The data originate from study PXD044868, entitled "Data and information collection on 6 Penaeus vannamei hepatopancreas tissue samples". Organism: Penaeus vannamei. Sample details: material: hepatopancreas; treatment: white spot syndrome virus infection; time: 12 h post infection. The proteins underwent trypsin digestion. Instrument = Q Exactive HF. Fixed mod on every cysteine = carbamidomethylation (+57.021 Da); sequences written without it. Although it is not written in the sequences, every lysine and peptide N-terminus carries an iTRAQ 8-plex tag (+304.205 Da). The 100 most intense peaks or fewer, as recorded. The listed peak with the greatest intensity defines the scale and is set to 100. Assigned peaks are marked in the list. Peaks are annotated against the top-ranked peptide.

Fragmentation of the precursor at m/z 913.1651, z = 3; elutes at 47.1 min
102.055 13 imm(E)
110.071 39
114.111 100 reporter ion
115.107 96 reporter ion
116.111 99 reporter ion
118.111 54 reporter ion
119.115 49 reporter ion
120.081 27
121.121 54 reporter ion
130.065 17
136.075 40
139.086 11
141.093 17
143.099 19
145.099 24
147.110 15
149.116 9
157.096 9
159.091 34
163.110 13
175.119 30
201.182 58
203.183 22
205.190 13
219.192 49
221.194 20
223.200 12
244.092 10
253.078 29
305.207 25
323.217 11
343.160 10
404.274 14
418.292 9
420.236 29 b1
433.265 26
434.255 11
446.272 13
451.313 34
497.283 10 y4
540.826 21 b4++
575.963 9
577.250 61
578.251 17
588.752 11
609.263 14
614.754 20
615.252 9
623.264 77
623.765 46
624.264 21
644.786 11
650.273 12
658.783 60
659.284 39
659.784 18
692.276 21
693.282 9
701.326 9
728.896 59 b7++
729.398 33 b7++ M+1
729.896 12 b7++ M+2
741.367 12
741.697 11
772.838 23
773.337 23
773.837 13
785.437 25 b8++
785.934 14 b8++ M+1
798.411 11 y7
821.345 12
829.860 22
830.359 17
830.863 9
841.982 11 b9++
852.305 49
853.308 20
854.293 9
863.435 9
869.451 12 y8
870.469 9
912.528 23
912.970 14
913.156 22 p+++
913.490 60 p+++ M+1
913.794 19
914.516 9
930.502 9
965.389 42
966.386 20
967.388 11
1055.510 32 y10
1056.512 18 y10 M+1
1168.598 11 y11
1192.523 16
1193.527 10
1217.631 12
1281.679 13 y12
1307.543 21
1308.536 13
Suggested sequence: DLKDNFDLLGEATAEQPRP (0.99)
Modified residues: only the fixed ones
Chemical formula: C106[13C]14H193N31[15N]2O39
Precursor error: +7.0 ppm
Cleavages seen: 8 of 18
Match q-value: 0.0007
Protein: RING-type domain-containing protein (C7M84_008865, A0A3R7M4L1)
Location: 110-128
Taxon: Penaeus vannamei
Specificity: one end was not made by the enzyme
Order not shown by the fragments: L2-D4, N5-D7, G10-E11, T13-E15, Q16-P19